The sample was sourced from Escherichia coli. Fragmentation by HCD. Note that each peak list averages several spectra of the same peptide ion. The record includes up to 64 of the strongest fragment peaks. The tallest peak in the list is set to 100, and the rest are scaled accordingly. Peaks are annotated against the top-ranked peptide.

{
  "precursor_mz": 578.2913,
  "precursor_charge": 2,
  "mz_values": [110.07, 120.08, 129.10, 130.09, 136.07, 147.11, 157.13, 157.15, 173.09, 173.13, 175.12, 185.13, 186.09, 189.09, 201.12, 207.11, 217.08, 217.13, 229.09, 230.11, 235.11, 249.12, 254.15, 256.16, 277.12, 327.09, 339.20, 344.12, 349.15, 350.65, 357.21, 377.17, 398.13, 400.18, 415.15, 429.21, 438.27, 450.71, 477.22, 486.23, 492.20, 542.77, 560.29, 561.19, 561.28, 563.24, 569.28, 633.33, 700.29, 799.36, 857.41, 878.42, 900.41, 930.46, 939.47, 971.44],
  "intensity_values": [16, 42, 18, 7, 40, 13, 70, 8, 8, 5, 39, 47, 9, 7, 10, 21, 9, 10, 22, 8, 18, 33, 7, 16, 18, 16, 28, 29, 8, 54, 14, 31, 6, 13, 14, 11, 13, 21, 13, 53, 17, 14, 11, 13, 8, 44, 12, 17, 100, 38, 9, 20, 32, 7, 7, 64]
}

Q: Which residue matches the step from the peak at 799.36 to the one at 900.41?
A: The gap comes to 101.05. The residue that fits is threonine (T), residue mass 101.05.

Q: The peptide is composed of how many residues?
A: It contains 11 residues.

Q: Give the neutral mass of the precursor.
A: 1154.568 Da; that is (m/z − 1.00728) times 2.

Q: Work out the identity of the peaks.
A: y1 175.12 | y3 377.17 | y4 492.20 | y5 563.24 | y6 700.29 | y6^2+ 350.65 | y7 799.36 | y7^2+ 400.18 | y8 900.41 | y8^2+ 450.71 | y9 971.44 | y9^2+ 486.23 | y10^2+ 542.77 | b2 185.13 | b3 256.16 | b4 357.21 | y9-H2O^2+ 477.22 | b4-H2O 339.20 | b5-H2O 438.27 | a2 157.13 | prec-H2O^2+ 569.28 | int(AT) 173.09 | int(TV-CO) 173.13 | int(TV) 201.12 | imm H 110.07

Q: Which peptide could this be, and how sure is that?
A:
1. AIATVHADSDR (confidence 99%)

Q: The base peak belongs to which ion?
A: mz=700.29; ion=y6; description=the last 6 residues (HADSDR), charge 1+

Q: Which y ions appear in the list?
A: y1, y3, y4, y5, y6, y7, y8, y9 and y10.

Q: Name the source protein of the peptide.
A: Alanine--tRNA ligase (alaS, P00957), residues 703 to 713.

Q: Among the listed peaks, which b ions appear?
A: b2, b3 and b4.